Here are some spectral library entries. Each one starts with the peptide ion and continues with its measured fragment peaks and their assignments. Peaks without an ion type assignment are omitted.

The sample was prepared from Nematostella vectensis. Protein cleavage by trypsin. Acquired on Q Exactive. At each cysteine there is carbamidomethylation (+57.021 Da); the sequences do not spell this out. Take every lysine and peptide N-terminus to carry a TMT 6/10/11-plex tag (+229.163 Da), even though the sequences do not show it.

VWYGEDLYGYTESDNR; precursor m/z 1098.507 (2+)
112.087:6.5 "imm. R-NH3"
136.075:16.7 "imm. Y"
158.092:8.5 "y1-NH3"
175.118:27.6 "y1"
230.169:100.0 "whole tag"
272.134:16.3 "y2-NH3"
289.160:78.4 "y2"
301.242:48.3 "a1"
329.237:61.7 "b1"
487.322:5.7 "a2"
491.218:8.6 "y4"
515.316:19.9 "b2"
650.384:5.8 "a3"
678.380:7.3 "b3"
941.394:5.1 "y8"
979.469:19.6 "b6"
1092.553:6.5 "b7"
1217.538:10.9 "y10"
1312.634:4.1 "b9"
1518.624:6.8 "y13"
1681.676:4.6 "y14"
Est. probability: 99%

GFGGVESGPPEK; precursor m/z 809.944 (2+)
102.055:2.3 "imm. E"
155.081:2.6 "internal GP"
230.169:100.0 "whole tag"
259.195:6.5 "a1"
287.190:27.1 "b1"
324.154:3.0 "internal PPE"
376.274:51.6 "y1"
406.263:20.5 "a2"
434.258:20.2 "b2"
487.305:2.2 "y2-H2O"
491.279:14.2 "b3"
505.315:3.9 "y2"
520.305:3.5 "a4"
548.300:30.5 "b4"
602.368:22.4 "y3"
619.373:29.4 "a5"
647.368:30.6 "b5"
681.410:2.4 "y4-H2O"
699.420:66.0 "y4"
748.415:11.2 "a6"
756.441:37.1 "y5"
776.409:45.0 "b6"
825.461:2.6 "y6-H2O"
835.446:8.1 "a7"
843.473:37.1 "y6"
845.431:3.3 "b7-H2O"
863.441:27.7 "b7"
892.467:5.1 "a8"
902.452:8.1 "b8-H2O"
920.462:50.0 "b8"
954.504:6.1 "y7-H2O"
972.515:20.9 "y7"
1017.515:6.4 "b9"
1071.582:5.0 "y8"
1128.604:7.2 "y9"
1185.625:14.5 "y10"
1215.613:5.4 "a11"
1243.610:14.1 "b11"
1332.694:6.5 "y11"
Est. probability: 99%

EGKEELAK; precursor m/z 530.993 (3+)
230.169:100.0 "whole tag"
331.216:11.1 "a1"
359.211:23.8 "b1"
376.274:27.9 "y1"
447.311:28.7 "y2"
560.394:23.4 "y3"
689.435:15.3 "y4"
745.493:6.3 "a3"
773.488:9.9 "b3"
818.477:11.3 "y5"
874.535:12.3 "a4"
902.530:20.8 "b4"
1003.577:15.9 "a5"
1031.573:48.0 "b5"
1116.661:9.3 "a6"
1144.655:24.8 "b6"
1215.692:23.7 "b7"
1232.755:38.0 "y7"
Est. probability: 99%

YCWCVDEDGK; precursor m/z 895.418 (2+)
133.043:5.4 "imm. C(cam)"
136.075:5.9 "imm. Y"
230.169:100.0 "whole tag"
347.116:2.9 "internal CW"
365.237:13.1 "a1"
376.274:20.9 "y1"
393.232:20.8 "b1"
433.296:98.2 "y2"
525.267:7.6 "a2"
548.323:14.6 "y3"
553.262:17.3 "b2"
659.355:3.9 "y4-H2O"
677.365:11.4 "y4"
711.348:6.5 "a3"
739.340:5.7 "b3"
792.388:7.9 "y5"
871.378:5.5 "a4"
891.459:4.3 "y6"
899.367:8.9 "b4"
998.436:3.1 "b5"
1051.485:2.8 "y7"
1113.466:14.8 "b6"
1242.505:2.6 "b7"
1357.532:9.0 "b8"
Est. probability: 99%

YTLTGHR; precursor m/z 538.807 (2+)
110.071:65.8 "imm. H"
112.087:7.3 "imm. R-NH3"
136.075:3.4 "imm. Y"
157.108:4.6 "y1-H2O"
158.092:14.6 "y1-NH3"
167.092:6.9 "internal GH-CO"
175.118:100.0 "y1"
195.087:6.4 "internal GH"
230.169:69.2 "whole tag"
295.150:9.2 "y2-NH3"
312.177:4.2 "y2"
352.172:8.3 "y3-NH3"
365.237:10.0 "a1"
369.198:4.1 "y3"
393.232:13.5 "b1"
466.287:3.9 "a2"
470.246:5.2 "y4"
494.280:18.8 "b2"
579.368:3.5 "a3"
583.330:5.6 "y5"
607.363:14.0 "b3"
684.376:18.0 "y6"
708.410:18.2 "b4"
747.423:9.0 "b5-H2O"
765.432:39.9 "b5"
874.500:14.0 "a6"
902.489:13.3 "b6"
Est. probability: 99%

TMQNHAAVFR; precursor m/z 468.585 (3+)
101.071:5.3 "imm. Q"
104.053:2.8 "imm. M"
110.071:100.0 "imm. H"
112.087:3.8 "imm. R-NH3"
120.080:12.5 "imm. F"
158.092:7.3 "y1-NH3"
175.118:24.8 "y1"
181.108:2.7 "internal HA-CO"
209.102:3.8 "internal HA"
219.148:2.0 "internal VF-CO"
224.113:2.7 "internal NH-CO"
230.169:7.1 "whole tag"
242.149:4.2 "internal AAV"
247.143:1.8 "internal VF"
252.108:1.5 "internal NH"
303.221:1.9 "a1"
305.159:15.9 "y2-NH3"
322.186:5.1 "y2"
331.216:10.4 "b1"
404.227:2.1 "y3-NH3"
421.254:7.3 "y3"
434.262:4.6 "a2"
475.264:1.6 "y4-NH3"
492.290:35.4 "y4"
562.319:5.3 "a3"
563.327:42.7 "y5"
590.314:23.0 "b3"
676.362:8.5 "a4"
687.330:2.6 "b4-NH3"
700.385:11.9 "y6"
704.356:31.0 "b4"
813.420:15.9 "a5"
824.388:15.4 "b5-NH3"
841.415:10.4 "b5"
895.424:3.7 "b6-NH3"
912.452:5.1 "b6"
966.463:2.6 "b7-NH3"
983.492:4.2 "b7"
Est. probability: 99%